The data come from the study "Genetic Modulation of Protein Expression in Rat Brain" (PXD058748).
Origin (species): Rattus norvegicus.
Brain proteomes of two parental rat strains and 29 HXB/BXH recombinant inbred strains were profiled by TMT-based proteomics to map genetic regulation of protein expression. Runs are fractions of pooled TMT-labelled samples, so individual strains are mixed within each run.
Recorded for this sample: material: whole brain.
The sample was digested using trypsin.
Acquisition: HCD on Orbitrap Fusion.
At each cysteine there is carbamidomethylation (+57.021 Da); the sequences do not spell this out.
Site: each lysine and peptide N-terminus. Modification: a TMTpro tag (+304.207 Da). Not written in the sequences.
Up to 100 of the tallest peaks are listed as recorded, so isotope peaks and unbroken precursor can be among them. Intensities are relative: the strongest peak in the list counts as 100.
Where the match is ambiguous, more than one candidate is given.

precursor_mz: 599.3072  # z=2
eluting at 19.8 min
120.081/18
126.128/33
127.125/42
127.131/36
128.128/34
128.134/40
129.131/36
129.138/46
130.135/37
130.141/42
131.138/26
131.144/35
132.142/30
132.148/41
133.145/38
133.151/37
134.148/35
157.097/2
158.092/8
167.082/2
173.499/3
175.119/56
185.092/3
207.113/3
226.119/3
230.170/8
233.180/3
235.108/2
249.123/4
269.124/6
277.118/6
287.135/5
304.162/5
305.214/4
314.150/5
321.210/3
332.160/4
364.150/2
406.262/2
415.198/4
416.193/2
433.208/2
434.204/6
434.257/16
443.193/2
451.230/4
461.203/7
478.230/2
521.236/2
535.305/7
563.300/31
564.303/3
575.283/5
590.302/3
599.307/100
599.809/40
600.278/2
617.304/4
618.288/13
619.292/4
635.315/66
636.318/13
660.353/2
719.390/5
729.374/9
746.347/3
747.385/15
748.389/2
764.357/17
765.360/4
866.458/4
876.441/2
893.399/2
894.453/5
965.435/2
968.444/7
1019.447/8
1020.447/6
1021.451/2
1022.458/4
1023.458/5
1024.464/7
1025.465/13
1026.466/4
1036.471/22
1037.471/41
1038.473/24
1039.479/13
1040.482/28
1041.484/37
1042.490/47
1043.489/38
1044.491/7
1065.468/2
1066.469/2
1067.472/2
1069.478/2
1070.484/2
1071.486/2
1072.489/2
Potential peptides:
1. EEPSFER [very high]
Modified residues: only the fixed ones | Elemental formula: C46[13C]7H81N11[15N]2O18 | Matched intensity: 74% | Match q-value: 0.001 | Measured neutral mass: 1196.600 Da
Peak identities:
* 175.12 = y1
* 304.16 = y2
* 451.23 = y3
* 635.32 = y5
* 764.36 = y6
* 434.26 = b1
* 563.30 = b2
* 660.35 = b3
* 747.39 = b4
* 894.45 = b5
* 158.09 = y1-NH3
* 287.14 = y2-NH3
* 434.20 = y3-NH3
* 521.24 = y4-NH3
* 617.30 = y5-H2O
* 618.29 = y5-NH3
* 746.35 = y6-H2O
* 729.37 = b4-H2O
* 876.44 = b5-H2O
* 406.26 = a1
* 535.31 = a2
* 719.39 = a4
* 866.46 = a5
* 590.30 = precursor-H2O(2+)
* 599.31 = precursor(2+)
* 157.10 = int PS-CO
* 167.08 = int PS-H2O
* 185.09 = int PS
* 207.11 = int SF-CO
* 235.11 = int SF
* 249.12 = int FE-CO
* 277.12 = int FE
* 314.15 = int PSF-H2O
* 332.16 = int PSF
* 364.15 = int SFE
* 461.20 = int EPSF
* 120.08 = imm. F
* 305.21 = whole tag
* 126.13 = tag reporter
* 127.13 = tag reporter
* 127.13 = tag reporter
* 128.13 = tag reporter
* 128.13 = tag reporter
* 129.13 = tag reporter
* 129.14 = tag reporter
* 130.14 = tag reporter
* 130.14 = tag reporter
* 131.14 = tag reporter
* 131.14 = tag reporter
* 132.14 = tag reporter
* 132.15 = tag reporter
* 133.15 = tag reporter
* 133.15 = tag reporter
* 134.15 = tag reporter
* 564.30 = b2+i
* 599.81 = precursor(2+)+i
* 619.29 = y5-NH3+i
* 636.32 = y5+i
* 748.39 = b4+i
* 765.36 = y6+i